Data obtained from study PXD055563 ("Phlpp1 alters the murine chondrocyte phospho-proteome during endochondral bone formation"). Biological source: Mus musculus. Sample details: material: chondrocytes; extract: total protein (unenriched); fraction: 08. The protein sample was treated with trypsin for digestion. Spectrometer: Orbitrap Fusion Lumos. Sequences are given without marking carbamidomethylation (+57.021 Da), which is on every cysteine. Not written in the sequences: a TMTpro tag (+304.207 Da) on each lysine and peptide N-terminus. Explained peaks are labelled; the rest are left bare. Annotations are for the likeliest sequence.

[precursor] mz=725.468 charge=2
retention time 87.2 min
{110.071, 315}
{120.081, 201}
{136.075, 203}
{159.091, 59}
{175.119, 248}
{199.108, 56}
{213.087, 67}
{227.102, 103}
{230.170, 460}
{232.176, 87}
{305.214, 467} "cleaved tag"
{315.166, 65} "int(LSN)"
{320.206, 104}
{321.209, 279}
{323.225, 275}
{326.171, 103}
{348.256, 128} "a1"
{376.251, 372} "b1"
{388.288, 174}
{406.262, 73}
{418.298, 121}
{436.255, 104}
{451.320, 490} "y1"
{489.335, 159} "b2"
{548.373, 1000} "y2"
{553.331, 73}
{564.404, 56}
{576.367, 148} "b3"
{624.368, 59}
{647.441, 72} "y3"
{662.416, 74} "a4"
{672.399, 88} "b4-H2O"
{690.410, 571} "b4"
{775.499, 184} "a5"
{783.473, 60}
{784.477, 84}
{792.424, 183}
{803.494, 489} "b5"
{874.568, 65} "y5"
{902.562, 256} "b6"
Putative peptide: ALSNLVPK
Confidence in the match: 99%
Modifications: only the fixed ones
Elemental formula: C54[13C]14H118N12[15N]4O17
Share of listed intensity explained: 57%
Bonds covered: 7 of 7
Protein match: Extracellular sulfatase Sulf-2 (Sulf2, Q8CFG0)
Position in protein: 491-498
Stretches of unproven order: none